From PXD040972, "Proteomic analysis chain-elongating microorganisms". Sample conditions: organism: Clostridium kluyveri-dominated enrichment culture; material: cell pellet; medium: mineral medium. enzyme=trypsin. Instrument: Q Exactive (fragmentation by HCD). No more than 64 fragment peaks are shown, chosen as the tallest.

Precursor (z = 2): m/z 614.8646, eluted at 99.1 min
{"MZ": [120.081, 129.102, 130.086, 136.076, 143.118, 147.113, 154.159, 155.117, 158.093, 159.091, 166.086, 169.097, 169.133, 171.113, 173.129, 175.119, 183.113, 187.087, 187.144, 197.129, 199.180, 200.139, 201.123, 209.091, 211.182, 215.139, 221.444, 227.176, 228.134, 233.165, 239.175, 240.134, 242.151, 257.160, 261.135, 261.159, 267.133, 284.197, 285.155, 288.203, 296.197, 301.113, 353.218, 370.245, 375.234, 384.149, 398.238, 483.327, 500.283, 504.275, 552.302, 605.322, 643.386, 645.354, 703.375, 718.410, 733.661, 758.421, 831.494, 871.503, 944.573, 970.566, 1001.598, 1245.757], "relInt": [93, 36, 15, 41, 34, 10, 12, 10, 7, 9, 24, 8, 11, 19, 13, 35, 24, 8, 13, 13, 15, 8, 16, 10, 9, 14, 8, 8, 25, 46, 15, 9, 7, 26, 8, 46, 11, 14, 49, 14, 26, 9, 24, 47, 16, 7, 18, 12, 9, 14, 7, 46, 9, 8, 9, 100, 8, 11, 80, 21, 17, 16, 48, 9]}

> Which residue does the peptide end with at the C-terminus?
It is arginine (R).

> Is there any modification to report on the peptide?
No, nothing to report.

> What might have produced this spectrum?
1. GGIGLIITEVTR [99%]

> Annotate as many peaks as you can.
175.119 = y(1)+ | 375.234 = y(3)+ | 504.275 = y(4)+ | 605.322 = y(5)+ | 718.410 = y(6)+ | 831.494 = y(7)+ | 944.573 = y(8)+ | 1001.598 = y(9)+ | 228.134 = b(3)+ | 285.155 = b(4)+ | 398.238 = b(5)+ | 158.093 = y(1)-NH3+ | 200.139 = a(3)+ | 257.160 = a(4)+ | 370.245 = a(5)+ | 284.197 = IGL internal

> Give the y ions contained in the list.
y1, y3, y4, y5, y6, y7, y8 and y9.